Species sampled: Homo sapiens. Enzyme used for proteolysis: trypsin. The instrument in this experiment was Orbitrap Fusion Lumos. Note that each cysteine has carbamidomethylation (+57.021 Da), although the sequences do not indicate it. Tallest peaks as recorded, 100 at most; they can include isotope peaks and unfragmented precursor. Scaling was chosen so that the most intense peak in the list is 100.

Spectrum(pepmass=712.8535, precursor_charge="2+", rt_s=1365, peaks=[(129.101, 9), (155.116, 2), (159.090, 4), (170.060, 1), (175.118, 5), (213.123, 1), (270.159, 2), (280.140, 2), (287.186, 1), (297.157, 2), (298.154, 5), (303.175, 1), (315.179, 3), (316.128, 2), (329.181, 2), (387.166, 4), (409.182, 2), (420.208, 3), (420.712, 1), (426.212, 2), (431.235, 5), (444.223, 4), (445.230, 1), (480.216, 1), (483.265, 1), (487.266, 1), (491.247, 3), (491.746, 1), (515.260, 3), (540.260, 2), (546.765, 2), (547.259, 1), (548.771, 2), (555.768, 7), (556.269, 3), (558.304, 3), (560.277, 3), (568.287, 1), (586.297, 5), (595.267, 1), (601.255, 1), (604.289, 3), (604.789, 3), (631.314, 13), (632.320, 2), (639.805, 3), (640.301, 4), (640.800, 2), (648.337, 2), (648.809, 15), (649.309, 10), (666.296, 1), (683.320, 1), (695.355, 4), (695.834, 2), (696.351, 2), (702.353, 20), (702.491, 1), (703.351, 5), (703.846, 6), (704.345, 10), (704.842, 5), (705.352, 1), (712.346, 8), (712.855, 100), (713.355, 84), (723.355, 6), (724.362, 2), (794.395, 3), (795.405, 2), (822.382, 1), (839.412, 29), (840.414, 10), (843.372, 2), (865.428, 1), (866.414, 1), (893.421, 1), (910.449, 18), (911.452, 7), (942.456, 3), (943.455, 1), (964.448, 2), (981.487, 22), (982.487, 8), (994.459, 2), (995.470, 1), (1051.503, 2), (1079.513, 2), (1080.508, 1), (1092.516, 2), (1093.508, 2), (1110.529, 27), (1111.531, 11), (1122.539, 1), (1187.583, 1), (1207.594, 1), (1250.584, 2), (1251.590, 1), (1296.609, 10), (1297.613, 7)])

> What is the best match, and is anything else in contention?
KWEAAHAAEQQR
Assignment confidence: almost certain, 99%

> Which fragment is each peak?
159.090: immonium W, 175.118: y(1), 280.140: internal-AAH, 287.186: a(2), 298.154: b(2)-NH3, 303.175: y(2), 315.179: b(2), 316.128: internal-WE, 387.166: internal-WEA, 409.182: internal-EAAH, 420.208: y(7)++, 420.712: y(7)++ isotope, 426.212: b(3)-H2O, 431.235: y(3), 444.223: b(3), 445.230: b(3) isotope, 487.266: a(4), 491.247: y(9)++, 491.746: y(9)++ isotope, 515.260: b(4), 546.765: y(10)-H2O++, 547.259: y(10)-NH3++, 555.768: y(10)++, 556.269: y(10)++ isotope, 558.304: a(5), 560.277: y(4), 568.287: b(5)-H2O, 586.297: b(5), 631.314: y(5), 632.320: y(5) isotope, 639.805: y(11)-H2O++, 640.301: y(11)-NH3++, 640.800: y(11)-NH3++ isotope, 648.809: y(11)++, 649.309: y(11)++ isotope, 702.353: y(6), 703.351: y(6) isotope, 703.846: precursor-H2O++, 704.345: precursor-NH3++, 704.842: precursor-NH3++ isotope, 712.855: precursor++, 713.355: precursor++ isotope, 723.355: b(6), 724.362: b(6) isotope, 794.395: b(7), 795.405: b(7) isotope, 822.382: y(7)-NH3, 839.412: y(7), 840.414: y(7) isotope, 865.428: b(8), 893.421: y(8)-NH3, 910.449: y(8), 911.452: y(8) isotope, 964.448: y(9)-NH3, 981.487: y(9), 982.487: y(9) isotope, 994.459: b(9), 995.470: b(9) isotope, 1092.516: y(10)-H2O, 1093.508: y(10)-NH3, 1110.529: y(10), 1111.531: y(10) isotope, 1122.539: b(10), 1250.584: b(11), 1251.590: b(11) isotope, 1296.609: y(11), 1297.613: y(11) isotope